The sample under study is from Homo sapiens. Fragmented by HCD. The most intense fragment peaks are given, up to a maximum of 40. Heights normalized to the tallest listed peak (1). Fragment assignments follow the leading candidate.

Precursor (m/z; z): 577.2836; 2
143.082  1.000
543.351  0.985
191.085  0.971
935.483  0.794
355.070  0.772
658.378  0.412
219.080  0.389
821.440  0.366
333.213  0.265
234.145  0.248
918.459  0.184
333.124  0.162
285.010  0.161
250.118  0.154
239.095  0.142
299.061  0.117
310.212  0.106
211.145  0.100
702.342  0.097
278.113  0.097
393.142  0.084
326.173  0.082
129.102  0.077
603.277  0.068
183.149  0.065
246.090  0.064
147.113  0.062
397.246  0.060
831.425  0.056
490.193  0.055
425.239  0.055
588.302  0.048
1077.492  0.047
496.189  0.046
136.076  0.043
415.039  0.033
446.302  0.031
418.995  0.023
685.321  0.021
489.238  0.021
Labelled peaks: 543.351 y5 | 191.085 a2 | 935.483 y8 | 658.378 y6 | 219.080 b2 | 821.440 y7 | 333.213 y3 | 234.145 y2 | 918.459 y8-NH3 | 333.124 b3 | 250.118 NY-CO internal | 310.212 PIV internal | 211.145 PI internal | 278.113 NY internal | 393.142 NYD internal | 326.173 DPI internal | 129.102 y1-H2O | 183.149 PI-CO internal | 246.090 MN internal | 147.113 y1 | 397.246 PIVS internal | 490.193 NYDP internal | 425.239 DPIV internal | 496.189 b4 | 136.076 imm(Y) | 446.302 y4 | 489.238 YDPI internal
Possible sequences:
#1 SMNYDPIVSK: almost certain
Modified residues: none
Error: +3.6 ppm
Intensity explained: 70%
Bond coverage: 8 of 9
Source protein: Apoptosis-inducing factor 3 (AIFM3, Q96NN9)
Position in protein: 560-569
Taxon: Homo sapiens
Precursor neutral mass: 1152.553 Da
Residues whose order the peaks leave open: S1-M2